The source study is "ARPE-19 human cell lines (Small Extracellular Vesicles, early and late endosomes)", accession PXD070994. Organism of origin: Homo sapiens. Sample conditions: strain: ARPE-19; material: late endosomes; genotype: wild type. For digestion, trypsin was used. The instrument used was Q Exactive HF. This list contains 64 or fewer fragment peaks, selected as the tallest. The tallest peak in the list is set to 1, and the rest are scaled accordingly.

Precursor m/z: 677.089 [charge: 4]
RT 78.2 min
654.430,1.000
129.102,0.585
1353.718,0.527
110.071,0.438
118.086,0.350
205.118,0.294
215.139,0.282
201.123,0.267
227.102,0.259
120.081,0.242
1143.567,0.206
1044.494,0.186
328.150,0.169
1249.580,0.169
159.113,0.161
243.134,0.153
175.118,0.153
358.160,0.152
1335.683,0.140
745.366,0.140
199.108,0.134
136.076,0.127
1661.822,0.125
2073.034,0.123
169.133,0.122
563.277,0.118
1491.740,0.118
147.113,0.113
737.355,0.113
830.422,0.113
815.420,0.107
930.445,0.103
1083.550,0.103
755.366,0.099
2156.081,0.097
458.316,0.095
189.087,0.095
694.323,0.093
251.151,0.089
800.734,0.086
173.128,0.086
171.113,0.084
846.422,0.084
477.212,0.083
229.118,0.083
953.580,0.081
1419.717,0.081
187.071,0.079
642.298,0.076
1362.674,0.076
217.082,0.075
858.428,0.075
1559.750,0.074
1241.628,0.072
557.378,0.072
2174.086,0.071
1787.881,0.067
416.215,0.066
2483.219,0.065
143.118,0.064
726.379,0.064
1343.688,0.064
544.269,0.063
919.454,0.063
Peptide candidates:
  EVEHFLKAEPEKNGEVVHTPETSV, 90%
Mods: none | Chemical formula: C119H185N31O41 | Theoretical neutral mass: 2704.3344 Da | Bonds covered: 10 of 23 | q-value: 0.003 | Species: Homo sapiens
Fragment matches: y1 (118.086), y2 (205.118), b2 (229.118), b3 (358.160), b5 (642.298), b6 (755.366), b9 (1083.550), b18 (2073.034), b19 (2174.086), b21+++ (800.734), b4-H2O (477.212), b6-H2O (737.355), b12-H2O (1419.717), b19-H2O (2156.081), b22-H2O (2483.219), a2 (201.123), int(TPE) (328.150), immonium H (110.071), immonium F (120.081)